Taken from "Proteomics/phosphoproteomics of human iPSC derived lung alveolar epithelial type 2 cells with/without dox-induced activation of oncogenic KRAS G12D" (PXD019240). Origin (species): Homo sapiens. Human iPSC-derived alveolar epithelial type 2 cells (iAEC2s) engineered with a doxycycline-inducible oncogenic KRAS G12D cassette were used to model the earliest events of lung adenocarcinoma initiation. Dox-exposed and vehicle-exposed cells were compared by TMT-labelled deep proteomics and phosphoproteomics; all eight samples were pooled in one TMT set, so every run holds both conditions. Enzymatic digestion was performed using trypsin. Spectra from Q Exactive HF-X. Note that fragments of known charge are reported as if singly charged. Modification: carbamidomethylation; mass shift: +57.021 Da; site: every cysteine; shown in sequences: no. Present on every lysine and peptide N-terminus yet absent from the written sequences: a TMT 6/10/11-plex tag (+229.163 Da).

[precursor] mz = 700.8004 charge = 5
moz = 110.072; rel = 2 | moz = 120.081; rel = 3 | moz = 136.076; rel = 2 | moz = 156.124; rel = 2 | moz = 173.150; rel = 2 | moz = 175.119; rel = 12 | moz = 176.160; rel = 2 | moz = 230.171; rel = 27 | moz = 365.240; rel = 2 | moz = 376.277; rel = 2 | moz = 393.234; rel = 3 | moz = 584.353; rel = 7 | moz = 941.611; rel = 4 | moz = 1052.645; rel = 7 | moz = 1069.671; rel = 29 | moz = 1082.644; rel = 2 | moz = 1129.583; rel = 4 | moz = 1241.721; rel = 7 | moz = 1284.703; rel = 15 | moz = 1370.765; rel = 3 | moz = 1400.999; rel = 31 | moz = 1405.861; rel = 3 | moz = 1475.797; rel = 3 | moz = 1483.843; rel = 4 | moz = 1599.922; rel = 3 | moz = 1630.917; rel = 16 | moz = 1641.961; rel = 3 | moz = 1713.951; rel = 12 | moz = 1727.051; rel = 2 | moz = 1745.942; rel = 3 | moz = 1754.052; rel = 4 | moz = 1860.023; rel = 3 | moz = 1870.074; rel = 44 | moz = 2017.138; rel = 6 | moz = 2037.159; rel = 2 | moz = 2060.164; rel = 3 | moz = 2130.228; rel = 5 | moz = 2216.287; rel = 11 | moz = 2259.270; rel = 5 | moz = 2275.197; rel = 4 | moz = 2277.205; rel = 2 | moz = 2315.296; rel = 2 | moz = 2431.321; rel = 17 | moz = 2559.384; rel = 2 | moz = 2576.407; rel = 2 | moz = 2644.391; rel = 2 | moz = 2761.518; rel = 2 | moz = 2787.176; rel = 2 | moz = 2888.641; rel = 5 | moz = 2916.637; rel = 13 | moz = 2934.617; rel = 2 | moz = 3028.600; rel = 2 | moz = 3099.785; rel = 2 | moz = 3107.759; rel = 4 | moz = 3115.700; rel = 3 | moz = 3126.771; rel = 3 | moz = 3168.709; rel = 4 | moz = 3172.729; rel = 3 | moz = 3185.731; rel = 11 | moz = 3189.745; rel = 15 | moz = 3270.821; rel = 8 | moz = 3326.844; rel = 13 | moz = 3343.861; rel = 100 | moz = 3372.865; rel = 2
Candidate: YQKGFSDKLDFLEGDQKPLAQR - 0.99
Chemical formula: C148[13C]16H259N35[15N]4O44
Monoisotopic mass: 3498.9646 Da
Precursor error: +0.3 ppm
Explained intensity: 50%
Order not shown by the fragments: Q2-F5, S6-D7, G14-D15, P18-L19, A20-Q21
Assignments: 175.119 is y1; 584.353 is y5; 941.611 is y6; 1069.671 is y7; 1241.721 is y9; 1370.765 is y10; 1483.843 is y11; 1630.917 is y12; 1745.942 is y13; 2216.287 is y15; 3107.759 is y21; 393.234 is b1; 1082.644 is b5; 1284.703 is b7; 1641.961 is b8; 1870.074 is b10; 2017.138 is b11; 2130.228 is b12; 2259.270 is b13; 2431.321 is b15; 2559.384 is b16; 2916.637 is b17; 3126.771 is b19; 1052.645 is y7-NH3; 365.240 is a1; 2888.641 is a17; 120.081 is imm(F); 136.076 is imm(Y); 230.171 is tag ion